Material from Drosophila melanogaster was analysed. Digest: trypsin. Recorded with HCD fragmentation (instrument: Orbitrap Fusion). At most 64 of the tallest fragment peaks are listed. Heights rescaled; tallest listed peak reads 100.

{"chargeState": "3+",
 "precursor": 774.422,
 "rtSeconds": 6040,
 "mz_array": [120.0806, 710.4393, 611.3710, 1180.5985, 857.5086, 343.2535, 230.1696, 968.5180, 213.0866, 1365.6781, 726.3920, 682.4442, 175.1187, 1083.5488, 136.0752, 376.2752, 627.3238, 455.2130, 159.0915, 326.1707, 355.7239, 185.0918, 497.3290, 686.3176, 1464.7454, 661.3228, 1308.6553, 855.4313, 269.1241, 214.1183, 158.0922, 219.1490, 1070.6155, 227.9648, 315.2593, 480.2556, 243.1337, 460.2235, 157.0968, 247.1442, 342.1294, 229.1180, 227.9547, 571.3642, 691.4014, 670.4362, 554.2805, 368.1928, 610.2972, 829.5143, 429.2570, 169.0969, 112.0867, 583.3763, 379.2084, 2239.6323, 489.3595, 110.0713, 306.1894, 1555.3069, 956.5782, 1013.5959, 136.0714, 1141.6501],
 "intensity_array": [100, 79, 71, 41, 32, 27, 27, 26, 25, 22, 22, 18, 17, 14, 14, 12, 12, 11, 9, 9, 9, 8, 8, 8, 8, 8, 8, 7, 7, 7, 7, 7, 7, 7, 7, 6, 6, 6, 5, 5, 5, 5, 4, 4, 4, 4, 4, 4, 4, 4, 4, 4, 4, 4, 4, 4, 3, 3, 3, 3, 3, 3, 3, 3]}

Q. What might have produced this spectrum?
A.
1. [TMT6plex]-LPGNVFVGGAPDLEVFTGFR 99%

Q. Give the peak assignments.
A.
m/z 120.0806: imm. F
m/z 710.4393: b(5)
m/z 611.3710: b(4)
m/z 1180.5985: y(10)
m/z 857.5086: b(6)
m/z 343.2535: b(1)
m/z 230.1696: whole tag
m/z 968.5180: y(8)
m/z 213.0866: PD internal
m/z 1365.6781: y(13)
m/z 726.3920: y(6)
m/z 682.4442: a(5)
m/z 175.1187: y(1)
m/z 1083.5488: y(9)
m/z 627.3238: y(5)
m/z 455.2130: PDLE internal
m/z 326.1707: PDL internal
m/z 185.0918: PD-CO internal
m/z 497.3290: b(3)
m/z 1464.7454: y(14)
m/z 1308.6553: y(12)
m/z 855.4313: y(7)
m/z 269.1241: PGN internal
m/z 214.1183: NV internal
m/z 158.0922: y(1)-NH3
m/z 219.1490: VF-CO internal
m/z 1070.6155: b(9)
m/z 315.2593: a(1)
m/z 480.2556: y(4)
m/z 243.1337: LE internal
m/z 157.0968: VG internal
m/z 247.1442: VF internal
m/z 229.1180: DL internal
m/z 554.2805: PDLEV internal
m/z 368.1928: PGNV internal
m/z 610.2972: y(5)-NH3
m/z 829.5143: a(6)
m/z 169.0969: AP internal
m/z 112.0867: imm. R-NH3
m/z 583.3763: a(4)
m/z 379.2084: y(3)
m/z 956.5782: b(7)
m/z 1013.5959: b(8)
m/z 1141.6501: b(10)

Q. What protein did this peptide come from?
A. Terribly reduced optic lobes, isoform BD (trol, A0ACD4DAU3), residues 4420 to 4439; the same sequence is also encoded elsewhere (other genes: 1).